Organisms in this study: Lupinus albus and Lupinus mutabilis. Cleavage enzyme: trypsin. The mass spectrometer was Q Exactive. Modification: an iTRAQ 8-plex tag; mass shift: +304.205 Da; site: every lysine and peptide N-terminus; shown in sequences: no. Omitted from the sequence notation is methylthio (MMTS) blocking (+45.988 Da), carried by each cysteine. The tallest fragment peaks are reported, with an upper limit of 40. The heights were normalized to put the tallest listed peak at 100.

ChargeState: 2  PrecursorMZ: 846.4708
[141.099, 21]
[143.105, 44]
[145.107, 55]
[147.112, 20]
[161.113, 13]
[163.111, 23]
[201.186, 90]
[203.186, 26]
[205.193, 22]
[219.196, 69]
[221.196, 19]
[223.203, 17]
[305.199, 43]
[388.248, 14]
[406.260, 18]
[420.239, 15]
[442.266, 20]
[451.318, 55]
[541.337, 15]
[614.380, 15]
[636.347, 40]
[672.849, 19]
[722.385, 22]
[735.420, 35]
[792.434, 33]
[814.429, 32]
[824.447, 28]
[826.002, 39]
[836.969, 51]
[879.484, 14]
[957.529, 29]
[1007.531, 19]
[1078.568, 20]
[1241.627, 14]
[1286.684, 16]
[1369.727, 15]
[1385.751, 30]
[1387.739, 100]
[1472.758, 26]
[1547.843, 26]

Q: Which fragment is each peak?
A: 451.318 (y1); 614.380 (y2); 957.529 (y7); 1286.684 (y10); 406.260 (b1); 636.347 (b3); 735.420 (b4); 792.434 (b5); 1007.531 (b8); 1078.568 (b9); 1241.627 (b10)

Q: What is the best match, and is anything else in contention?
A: TTEVGSGAAYK (confidence 99%)